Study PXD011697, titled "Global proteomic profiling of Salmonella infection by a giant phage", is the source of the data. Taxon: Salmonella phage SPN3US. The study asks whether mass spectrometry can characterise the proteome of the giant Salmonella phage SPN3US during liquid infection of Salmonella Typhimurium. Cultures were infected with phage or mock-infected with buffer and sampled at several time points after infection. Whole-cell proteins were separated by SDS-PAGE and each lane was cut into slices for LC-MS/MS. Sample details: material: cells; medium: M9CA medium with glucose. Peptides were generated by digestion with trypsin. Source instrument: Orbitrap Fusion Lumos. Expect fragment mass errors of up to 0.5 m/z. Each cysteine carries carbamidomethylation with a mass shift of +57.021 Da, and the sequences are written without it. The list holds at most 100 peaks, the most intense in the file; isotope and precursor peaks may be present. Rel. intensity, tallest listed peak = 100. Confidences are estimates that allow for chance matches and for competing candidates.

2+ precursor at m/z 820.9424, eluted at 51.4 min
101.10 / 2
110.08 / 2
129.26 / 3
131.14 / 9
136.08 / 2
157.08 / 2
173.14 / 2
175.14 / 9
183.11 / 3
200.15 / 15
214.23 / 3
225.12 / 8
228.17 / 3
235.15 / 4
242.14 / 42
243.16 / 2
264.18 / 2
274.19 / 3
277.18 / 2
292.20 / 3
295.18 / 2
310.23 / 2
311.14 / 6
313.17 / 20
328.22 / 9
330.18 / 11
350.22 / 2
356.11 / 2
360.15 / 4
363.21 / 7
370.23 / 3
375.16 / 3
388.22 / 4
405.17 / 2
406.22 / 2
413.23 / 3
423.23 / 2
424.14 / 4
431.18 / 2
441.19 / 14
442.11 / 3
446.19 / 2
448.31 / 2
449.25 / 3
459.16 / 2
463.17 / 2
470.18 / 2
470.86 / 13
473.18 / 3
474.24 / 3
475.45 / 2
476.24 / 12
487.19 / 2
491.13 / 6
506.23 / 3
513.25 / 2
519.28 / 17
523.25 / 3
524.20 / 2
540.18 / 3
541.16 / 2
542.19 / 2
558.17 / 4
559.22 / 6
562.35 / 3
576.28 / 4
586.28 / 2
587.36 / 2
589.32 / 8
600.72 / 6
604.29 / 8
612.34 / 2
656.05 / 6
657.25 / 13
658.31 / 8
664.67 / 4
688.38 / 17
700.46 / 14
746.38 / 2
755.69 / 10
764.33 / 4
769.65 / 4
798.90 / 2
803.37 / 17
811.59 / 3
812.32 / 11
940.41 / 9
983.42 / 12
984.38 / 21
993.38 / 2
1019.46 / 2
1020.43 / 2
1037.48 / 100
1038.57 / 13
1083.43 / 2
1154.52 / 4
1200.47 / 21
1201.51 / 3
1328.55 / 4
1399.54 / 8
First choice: IQAQYPHDVITTVR
Match probability: 0.99
Error: +1.2 ppm | Matched intensity: 58% | Bond coverage: 13 of 13 | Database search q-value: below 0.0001 | Measured neutral mass: 1639.870 Da
Fragment annotation:
| m/z | ion |
|---|---|
| 110.08 | immonium H |
| 136.08 | immonium Y |
| 157.08 | y1-H2O |
| 175.14 | y1 |
| 214.23 | a2 |
| 225.12 | b2-NH3 |
| 242.14 | b2 |
| 274.19 | y2 |
| 295.18 | b3-H2O |
| 313.17 | b3 |
| 375.16 | y3 |
| 413.23 | a4 |
| 423.23 | b4-H2O |
| 424.14 | b4-NH3 |
| 441.19 | b4 |
| 442.11 | b4 isotope |
| 459.16 | y4-NH3 |
| 470.86 | y8++ |
| 476.24 | y4 |
| 519.28 | y9++ |
| 576.28 | a5 |
| 586.28 | b5-H2O |
| 589.32 | y5 |
| 604.29 | b5 |
| 688.38 | y6 |
| 700.46 | y12++ |
| 764.33 | y13++ |
| 803.37 | y7 |
| 940.41 | y8 |
| 1019.46 | y9-H2O |
| 1020.43 | y9-NH3 |
| 1037.48 | y9 |
| 1038.57 | y9 isotope |
| 1200.47 | y10 |
| 1201.51 | y10 isotope |
| 1328.55 | y11 |